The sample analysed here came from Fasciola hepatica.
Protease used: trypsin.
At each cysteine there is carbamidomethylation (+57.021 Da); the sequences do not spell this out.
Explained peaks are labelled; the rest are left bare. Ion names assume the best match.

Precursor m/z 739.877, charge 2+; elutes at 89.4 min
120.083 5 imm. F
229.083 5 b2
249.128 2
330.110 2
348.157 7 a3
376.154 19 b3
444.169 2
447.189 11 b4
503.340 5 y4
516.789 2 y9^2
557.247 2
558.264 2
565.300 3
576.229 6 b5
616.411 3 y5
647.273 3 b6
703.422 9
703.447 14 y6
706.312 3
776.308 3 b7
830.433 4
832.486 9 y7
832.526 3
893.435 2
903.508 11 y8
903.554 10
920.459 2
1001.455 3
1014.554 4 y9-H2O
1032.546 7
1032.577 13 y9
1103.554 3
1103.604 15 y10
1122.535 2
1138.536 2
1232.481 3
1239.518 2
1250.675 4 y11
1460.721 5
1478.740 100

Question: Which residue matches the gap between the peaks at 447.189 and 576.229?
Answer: Observed difference: 129.040. Matching residue: glutamate (E). Residue mass: 129.043.

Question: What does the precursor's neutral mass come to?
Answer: Take the m/z, subtract 1.00728, multiply what remains by 2, and you get 1477.739 Da.

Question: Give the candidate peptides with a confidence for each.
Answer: (ac)-GEFAEAESISLKR - 99%

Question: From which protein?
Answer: SUMO-conjugating enzyme (D915_005465, A0A4E0S0S0), residues 2 to 14.